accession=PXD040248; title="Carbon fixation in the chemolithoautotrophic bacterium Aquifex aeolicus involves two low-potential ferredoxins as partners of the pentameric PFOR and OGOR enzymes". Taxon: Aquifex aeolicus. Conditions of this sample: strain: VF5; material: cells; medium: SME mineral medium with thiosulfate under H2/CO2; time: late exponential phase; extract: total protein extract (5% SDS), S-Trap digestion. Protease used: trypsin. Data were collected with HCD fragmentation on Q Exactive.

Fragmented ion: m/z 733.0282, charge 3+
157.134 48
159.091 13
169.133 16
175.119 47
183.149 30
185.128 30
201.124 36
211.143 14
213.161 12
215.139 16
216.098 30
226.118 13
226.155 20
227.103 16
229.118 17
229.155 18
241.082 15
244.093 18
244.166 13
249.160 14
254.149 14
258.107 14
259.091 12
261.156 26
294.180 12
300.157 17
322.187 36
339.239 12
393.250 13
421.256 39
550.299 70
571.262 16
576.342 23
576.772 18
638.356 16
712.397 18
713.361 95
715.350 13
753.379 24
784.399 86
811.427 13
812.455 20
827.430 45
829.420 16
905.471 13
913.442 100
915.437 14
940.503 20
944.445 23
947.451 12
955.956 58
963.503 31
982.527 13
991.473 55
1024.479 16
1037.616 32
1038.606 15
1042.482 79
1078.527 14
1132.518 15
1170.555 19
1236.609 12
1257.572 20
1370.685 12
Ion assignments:
ion	m/z
y1	175.119
internal-LS	201.124
internal-SQ	216.098
internal-DL	229.118
internal-EE-H2O	241.082
internal-QD	244.093
internal-QE	258.107
internal-EE	259.091
y2	322.187
y3	421.256
y4	550.299
y9-H2O 2+	576.772
b6	712.397
y5	713.361
y6	784.399
b7	827.430
y7	913.442
b8	940.503
y8-H2O	1024.479
y8	1042.482
y9	1170.555
y10	1257.572
Assignment: LKDNLQDLSQEEAYEVFR 0.99
Modifications: none
Formula: C96H149N25O34
Backbone bonds with an ion: 12 of 17
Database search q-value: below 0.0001
Protein's organism: Aquifex aeolicus